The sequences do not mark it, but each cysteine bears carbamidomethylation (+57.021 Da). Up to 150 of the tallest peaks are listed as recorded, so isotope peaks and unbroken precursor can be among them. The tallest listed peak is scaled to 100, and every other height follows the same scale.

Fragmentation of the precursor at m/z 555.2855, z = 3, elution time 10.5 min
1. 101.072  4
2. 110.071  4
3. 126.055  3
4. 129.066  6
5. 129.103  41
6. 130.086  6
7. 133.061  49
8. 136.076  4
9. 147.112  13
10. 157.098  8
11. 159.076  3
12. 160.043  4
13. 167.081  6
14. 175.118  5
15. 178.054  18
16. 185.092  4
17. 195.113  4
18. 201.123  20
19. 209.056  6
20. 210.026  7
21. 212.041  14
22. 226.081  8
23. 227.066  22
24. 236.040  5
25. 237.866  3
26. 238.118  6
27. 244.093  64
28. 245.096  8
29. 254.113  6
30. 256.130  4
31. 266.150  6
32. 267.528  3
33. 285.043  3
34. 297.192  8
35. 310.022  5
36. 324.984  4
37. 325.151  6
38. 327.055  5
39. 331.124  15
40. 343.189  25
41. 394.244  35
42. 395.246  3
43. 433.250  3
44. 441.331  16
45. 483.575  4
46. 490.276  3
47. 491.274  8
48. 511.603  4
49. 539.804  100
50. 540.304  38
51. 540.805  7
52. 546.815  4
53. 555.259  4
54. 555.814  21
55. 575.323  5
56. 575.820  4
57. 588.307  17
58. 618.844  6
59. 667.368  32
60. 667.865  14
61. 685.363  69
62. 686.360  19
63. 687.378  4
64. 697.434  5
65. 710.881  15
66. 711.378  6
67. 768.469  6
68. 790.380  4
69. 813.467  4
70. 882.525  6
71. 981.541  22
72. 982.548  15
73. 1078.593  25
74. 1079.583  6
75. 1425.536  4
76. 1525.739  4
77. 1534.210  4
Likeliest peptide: N(deam)QSPSAPPAKPPSTQR
Confidence: 55%
Close rivals: NQ(deam)SPSAPPAKPPSTQR 45%
The doubt is over which residue is modified.
Protein match: A-kinase anchor protein 4 (AKAP4, Q5JQC9)
Residues: 188-203
Organism: Homo sapiens
Ion assignments for the leading candidate:
| m/z | ion |
|---|---|
| 539.804 | y10++ |
| 685.363 | y6 |
| 244.093 | b2 |
| 540.304 | y10++ 13C |
| 394.244 | int PPAK |
| 667.368 | y13++ |
| 1078.593 | y10 |
| 343.189 | y6++ |
| 981.541 | y9 |
| 227.066 | b2-NH3 |
| 686.360 | y6 13C |
| 588.307 | y5 |
| 982.548 | y9 13C |
| 710.881 | y14++ |
| 331.124 | b3 |
| 667.865 | y13++ 13C |
| 226.081 | b2-H2O |
| 157.098 | int SP-CO |
| 297.192 | int PAK |
| 245.096 | b2 13C |
| 491.274 | y9++ |
| 540.805 | y10++ 13C2 |
| 266.150 | int APP |
| 238.118 | int PSA-H2O |
| 711.378 | y14++ 13C |
| 167.081 | int SP-H2O |
| 618.844 | y12++ |
| 175.118 | y1 |
| 575.323 | y11++ |
| 813.467 | y7 |
| 101.072 | imm. Q |
| 185.092 | int SP |
| 256.130 | int PSA |
| 575.820 | y11++ 13C |
| 195.113 | int PP |
| 159.076 | int SA |
| 395.246 | int PPAK 13C |

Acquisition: This one is from Homo sapiens. Conditions of this sample: material: ejaculated spermatozoa. Ions fragmented via HCD.